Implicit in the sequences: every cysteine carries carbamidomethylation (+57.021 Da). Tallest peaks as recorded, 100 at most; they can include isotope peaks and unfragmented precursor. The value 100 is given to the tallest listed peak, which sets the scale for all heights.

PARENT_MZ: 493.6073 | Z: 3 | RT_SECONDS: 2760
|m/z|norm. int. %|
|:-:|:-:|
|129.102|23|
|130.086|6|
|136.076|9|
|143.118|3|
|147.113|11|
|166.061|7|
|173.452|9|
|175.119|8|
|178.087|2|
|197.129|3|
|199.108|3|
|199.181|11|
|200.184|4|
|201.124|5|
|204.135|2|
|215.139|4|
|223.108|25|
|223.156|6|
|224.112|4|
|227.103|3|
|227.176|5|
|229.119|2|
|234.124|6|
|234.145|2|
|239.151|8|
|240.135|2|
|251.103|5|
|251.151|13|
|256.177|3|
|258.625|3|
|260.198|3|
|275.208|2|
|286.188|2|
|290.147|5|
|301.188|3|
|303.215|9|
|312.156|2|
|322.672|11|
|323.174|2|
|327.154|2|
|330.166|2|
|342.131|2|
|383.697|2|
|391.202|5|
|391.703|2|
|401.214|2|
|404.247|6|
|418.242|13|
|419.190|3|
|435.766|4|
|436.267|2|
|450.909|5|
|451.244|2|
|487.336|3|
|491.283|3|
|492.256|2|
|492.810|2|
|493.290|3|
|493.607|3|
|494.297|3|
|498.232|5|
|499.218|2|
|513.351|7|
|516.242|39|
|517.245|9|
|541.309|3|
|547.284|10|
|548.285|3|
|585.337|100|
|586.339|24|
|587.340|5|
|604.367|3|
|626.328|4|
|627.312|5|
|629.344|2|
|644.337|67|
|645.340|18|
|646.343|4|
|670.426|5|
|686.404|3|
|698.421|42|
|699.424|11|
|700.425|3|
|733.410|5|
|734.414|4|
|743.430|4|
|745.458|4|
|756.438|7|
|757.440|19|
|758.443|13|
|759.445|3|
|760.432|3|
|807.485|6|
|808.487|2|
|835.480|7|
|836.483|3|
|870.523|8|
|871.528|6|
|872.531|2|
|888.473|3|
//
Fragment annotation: 147.113 (y1 +K); 303.215 (y2 +R); 418.242 (y3 +D); 547.284 (y4 +E); 644.337 (y5 +P); 322.672 (y5++); 391.202 (y6++ +H); 256.177 (b2 +VR); 585.337 (b5 +ITD); 698.421 (b6 +L); 835.480 (b7 +H); 129.102 (y1-H2O); 130.086 (y1-NH3); 286.188 (y2-NH3); 401.214 (y3-NH3); 626.328 (y5-H2O); 627.312 (y5-NH3); 239.151 (b2-NH3); 670.426 (a6); 807.485 (a7); 493.607 (prec+++); 197.129 (internal IT-H2O); 199.108 (internal PE-CO); 201.124 (internal DL-CO); 215.139 (internal IT); 223.156 (internal LH-CO); 227.103 (internal PE); 229.119 (internal DL); 251.151 (internal LH); 312.156 (internal ITD-H2O); 330.166 (internal ITD); 342.131 (internal PED); 498.232 (internal PEDR); 323.174 (y5++ isotope); 391.703 (y6++ isotope); 548.285 (y4 isotope); 586.339 (b5 isotope); 587.340 (b5 2nd isotope); 645.340 (y5 isotope); 646.343 (y5 2nd isotope); 699.424 (b6 isotope); 700.425 (b6 2nd isotope); 808.487 (a7 isotope); 836.483 (b7 isotope)
Proposed peptide: VRITDLHPEDRK [near certain, 99%]
PTMs: none | Matched intensity: 60% | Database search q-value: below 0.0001 | Protein match: 4-hydroxy-3-methylbut-2-enyl diphosphate reductase (ispH, Q8RI52) | Position in protein: 615-626 | Order taken from the database: V1-R2, I3-D5

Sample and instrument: The sample analysed here came from Fusobacterium nucleatum subsp. nucleatum ATCC 23726. Experimental condition: strain: ATCC 23726; material: cells; genome: NZ_CP028109.1. Digest: trypsin. Fragmentation by HCD; spectra measured on Orbitrap Fusion.